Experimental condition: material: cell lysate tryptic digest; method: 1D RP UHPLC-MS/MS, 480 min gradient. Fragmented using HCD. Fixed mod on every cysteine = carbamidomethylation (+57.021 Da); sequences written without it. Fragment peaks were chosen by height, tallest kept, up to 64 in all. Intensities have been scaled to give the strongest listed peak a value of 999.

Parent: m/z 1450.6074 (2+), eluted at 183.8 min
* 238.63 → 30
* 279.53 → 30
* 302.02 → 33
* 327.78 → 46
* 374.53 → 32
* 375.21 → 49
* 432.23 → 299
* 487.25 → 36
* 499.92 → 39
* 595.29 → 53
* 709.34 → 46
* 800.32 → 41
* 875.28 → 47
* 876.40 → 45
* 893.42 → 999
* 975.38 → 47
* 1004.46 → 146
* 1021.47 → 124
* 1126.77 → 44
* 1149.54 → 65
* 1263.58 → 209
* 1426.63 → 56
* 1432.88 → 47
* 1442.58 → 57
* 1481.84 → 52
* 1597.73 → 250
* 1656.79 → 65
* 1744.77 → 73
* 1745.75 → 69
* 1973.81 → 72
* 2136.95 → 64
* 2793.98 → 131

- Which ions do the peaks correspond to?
  - y3+ +PMK, 375.21
- y4+ +G, 432.23
- y5+ +Y, 595.29
- y6+ +N, 709.34
- y8+ +PS, 893.42
- y9+ +Q, 1021.47
- y10+ +Q, 1149.54
- y11+ +N, 1263.58
- y12+ +Y, 1426.63
- y14+ +GN, 1597.73
- y15+ +F, 1744.77
- y17+ +ND, 1973.81
- y18+ +Y, 2136.95
- y8-NH3+, 876.40
- y9-NH3+, 1004.46

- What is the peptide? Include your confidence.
  GGGNYGSGNYNDFGNYNQQPSNYGPMK, 99%

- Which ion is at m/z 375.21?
  m/z: 375.21 | Ion: y3+ | Description: the last 3 residues (PMK), charge 1+

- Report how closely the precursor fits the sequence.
  Error in ppm: +3.8 (calculated m/z 1450.6019).